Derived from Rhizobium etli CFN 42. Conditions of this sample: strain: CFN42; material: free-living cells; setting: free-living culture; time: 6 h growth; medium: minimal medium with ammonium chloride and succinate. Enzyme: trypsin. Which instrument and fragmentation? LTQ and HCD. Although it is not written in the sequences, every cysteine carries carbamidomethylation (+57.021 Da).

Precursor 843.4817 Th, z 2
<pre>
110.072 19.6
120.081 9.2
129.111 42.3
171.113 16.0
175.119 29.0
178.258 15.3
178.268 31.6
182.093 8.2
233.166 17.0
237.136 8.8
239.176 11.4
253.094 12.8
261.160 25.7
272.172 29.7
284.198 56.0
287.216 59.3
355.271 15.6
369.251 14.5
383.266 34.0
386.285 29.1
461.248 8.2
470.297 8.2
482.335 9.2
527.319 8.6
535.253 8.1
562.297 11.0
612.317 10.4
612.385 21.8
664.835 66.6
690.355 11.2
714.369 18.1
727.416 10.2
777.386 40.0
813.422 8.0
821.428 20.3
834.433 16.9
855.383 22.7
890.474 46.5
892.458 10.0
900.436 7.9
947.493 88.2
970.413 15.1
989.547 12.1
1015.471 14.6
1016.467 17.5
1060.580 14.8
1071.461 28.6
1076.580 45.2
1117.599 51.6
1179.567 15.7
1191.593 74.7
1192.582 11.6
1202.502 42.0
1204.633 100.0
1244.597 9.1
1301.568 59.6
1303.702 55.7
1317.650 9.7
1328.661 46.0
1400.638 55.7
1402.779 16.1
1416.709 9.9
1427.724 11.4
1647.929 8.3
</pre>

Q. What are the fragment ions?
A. y1 +R = 175.12 | y4 +GTQ = 461.25 | y5 +T = 562.30 | y6 +Q = 690.36 | y7 +S = 777.39 | y8 +L = 890.47 | y9 +G = 947.49 | y10 +L = 1060.58 | y11 +G = 1117.60 | y12 +S = 1204.63 | y13 +V = 1303.70 | y14 +V = 1402.78 | b2 +VA = 171.11 | b3 +I = 284.20 | b4 +V = 383.27 | b5 +V = 482.34 | a4 = 355.27

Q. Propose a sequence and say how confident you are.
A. VAIVVSGLGLSQTGTQR (very high, 99%)